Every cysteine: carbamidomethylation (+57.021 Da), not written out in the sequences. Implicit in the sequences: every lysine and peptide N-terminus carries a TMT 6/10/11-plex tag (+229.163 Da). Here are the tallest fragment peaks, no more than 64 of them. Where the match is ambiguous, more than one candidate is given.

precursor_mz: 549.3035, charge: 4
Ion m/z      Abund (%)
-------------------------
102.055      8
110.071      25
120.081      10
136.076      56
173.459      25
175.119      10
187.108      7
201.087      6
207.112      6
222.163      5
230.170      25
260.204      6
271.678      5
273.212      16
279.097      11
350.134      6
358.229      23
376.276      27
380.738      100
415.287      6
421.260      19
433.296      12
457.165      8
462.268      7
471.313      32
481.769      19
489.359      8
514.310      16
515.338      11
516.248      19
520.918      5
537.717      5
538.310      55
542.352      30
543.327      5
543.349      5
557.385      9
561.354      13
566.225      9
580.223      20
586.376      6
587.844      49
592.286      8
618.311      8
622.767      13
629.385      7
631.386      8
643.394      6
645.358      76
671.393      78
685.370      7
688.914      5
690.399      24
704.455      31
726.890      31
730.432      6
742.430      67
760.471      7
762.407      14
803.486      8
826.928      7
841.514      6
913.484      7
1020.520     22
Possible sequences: {"QIAEAYDVLSDPMKR": "near certain, 99%"}
Mods: only the fixed ones | Molecular formula: C91[13C]8H162N22[15N]2O29S | Monoisotopic mass: 2193.1869 Da | Error: -0.9 ppm | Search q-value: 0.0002 | From protein: DnaJ homolog subfamily B member 13 (DNAJB13, P59910) | Location: 47-61 | Organism: Homo sapiens
Marked peaks: 175.119: y_1+, 760.471: y_4+, 380.738: y_4++, 481.769: y_6++, 538.310: y_7++, 587.844: y_8++, 645.358: y_9++, 726.890: y_10++, 762.407: y_11++, 826.928: y_12++, 358.229: b_1+, 471.313: b_2+, 542.352: b_3+, 671.393: b_4+, 742.430: b_5+, 1020.520: b_7+, 643.394: a_4+, 201.087: AE internal, 279.097: YD internal, 350.134: AYD internal, 102.055: Imm-E, 136.076: Imm-Y, 230.170: intact tag
Probably mixed in: LTLFHIEQGK, 3+, precursor 548.67. Ions: 376.276: y_1+, 433.296: y_2+, 557.385: b_3+, 561.354: y_3+, 690.399: y_4+, 704.455: b_4+, 803.486: y_5+, 841.514: b_5+

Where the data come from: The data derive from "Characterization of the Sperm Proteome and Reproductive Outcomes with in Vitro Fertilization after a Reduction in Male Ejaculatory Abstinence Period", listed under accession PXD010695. Organism: Homo sapiens. Recorded for this sample: material: sperm from semen; clinical group: normal. Proteins were cut into peptides with trypsin. Acquisition details: instrument Orbitrap Fusion, fragmentation HCD.